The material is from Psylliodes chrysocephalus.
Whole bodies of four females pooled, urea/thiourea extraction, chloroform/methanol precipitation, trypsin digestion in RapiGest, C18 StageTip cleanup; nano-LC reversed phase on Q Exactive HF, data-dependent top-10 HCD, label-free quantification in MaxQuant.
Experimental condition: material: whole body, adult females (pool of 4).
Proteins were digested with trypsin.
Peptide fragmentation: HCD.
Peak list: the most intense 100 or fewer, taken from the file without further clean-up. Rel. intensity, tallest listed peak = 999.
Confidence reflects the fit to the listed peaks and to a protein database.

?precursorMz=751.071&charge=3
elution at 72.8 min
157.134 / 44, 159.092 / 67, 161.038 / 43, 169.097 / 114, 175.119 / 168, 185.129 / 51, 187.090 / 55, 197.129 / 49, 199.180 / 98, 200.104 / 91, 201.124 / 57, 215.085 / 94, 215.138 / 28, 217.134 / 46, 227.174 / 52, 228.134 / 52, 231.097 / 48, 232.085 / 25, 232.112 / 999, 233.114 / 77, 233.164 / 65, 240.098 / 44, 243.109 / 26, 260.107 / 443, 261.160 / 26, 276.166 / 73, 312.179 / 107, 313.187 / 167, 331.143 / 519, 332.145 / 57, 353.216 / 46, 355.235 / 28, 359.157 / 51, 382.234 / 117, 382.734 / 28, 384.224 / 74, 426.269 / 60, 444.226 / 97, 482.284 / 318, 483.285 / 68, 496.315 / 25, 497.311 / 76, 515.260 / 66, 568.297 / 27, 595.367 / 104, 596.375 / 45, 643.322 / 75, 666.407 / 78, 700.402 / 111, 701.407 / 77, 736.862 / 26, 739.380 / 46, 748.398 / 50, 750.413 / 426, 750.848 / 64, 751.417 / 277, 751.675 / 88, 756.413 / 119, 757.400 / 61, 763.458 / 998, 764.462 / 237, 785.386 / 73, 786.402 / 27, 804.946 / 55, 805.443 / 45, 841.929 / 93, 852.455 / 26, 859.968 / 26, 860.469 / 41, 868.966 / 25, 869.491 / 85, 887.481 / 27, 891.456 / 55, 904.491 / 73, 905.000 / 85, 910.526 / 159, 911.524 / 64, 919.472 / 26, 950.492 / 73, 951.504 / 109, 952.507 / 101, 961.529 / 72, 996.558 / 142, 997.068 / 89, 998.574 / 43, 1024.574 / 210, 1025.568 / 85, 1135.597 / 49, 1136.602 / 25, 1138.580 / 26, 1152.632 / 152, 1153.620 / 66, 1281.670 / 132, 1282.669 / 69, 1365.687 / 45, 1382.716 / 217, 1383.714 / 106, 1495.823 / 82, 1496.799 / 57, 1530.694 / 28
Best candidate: C(cam)VALAQLLTEQNFPAIGIHR - 99%
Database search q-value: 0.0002; From protein: RNA helicase (PSYICH_LOCUS13368, A0A9P0D8Z1); Protein's organism: Psylliodes chrysocephalus; Observed mass: 2250.191 Da; Order not shown by the fragments: C1-V2, G17-I18
Interpreted peaks: y1 = 175.119, y2 = 312.179, y4 = 482.284, y5 = 595.367, y6 = 666.407, y7 = 763.458, y7^2 = 382.234, y8 = 910.526, y9 = 1024.574, y10 = 1152.632, y11 = 1281.670, y12 = 1382.716, y13 = 1495.823, y13^2 = 748.398, y14^2 = 804.946, y15^2 = 868.966, y16^2 = 904.491, y18^2 = 996.558, b2 = 260.107, b3 = 331.143, b4 = 444.226, b5 = 515.260, b6 = 643.322, b7 = 756.413, b8 = 869.491, y10-NH3 = 1135.597, y10-NH3^2 = 568.297, y12-NH3 = 1365.687, y15-H2O^2 = 859.968, y15-NH3^2 = 860.469, b7-NH3 = 739.380, b8-NH3 = 852.455, a2 = 232.112, internal AL-CO = 157.134, internal PA = 169.097, internal AL = 185.129, internal LT-H2O = 197.129, internal LL-CO = 199.180, internal AQ = 200.104, internal LT = 215.138, internal LL = 227.174, internal TE = 231.097, internal QN = 243.109, internal LAQ = 313.187, internal QLL = 355.235, internal TEQ = 359.157, internal ALAQ = 384.224, internal LAQL = 426.269, a2 M+1 = 233.114, b3 M+1 = 332.145, y7^2 M+1 = 382.734, y4 M+1 = 483.285, y5 M+1 = 596.375, y7 M+1 = 764.462, y14^2 M+1 = 805.443, y16^2 M+1 = 905.000, y8 M+1 = 911.524, y18^2 M+1 = 997.068, y9 M+1 = 1025.568, y10-NH3 M+1 = 1136.602, y11 M+1 = 1282.669, y12 M+1 = 1383.714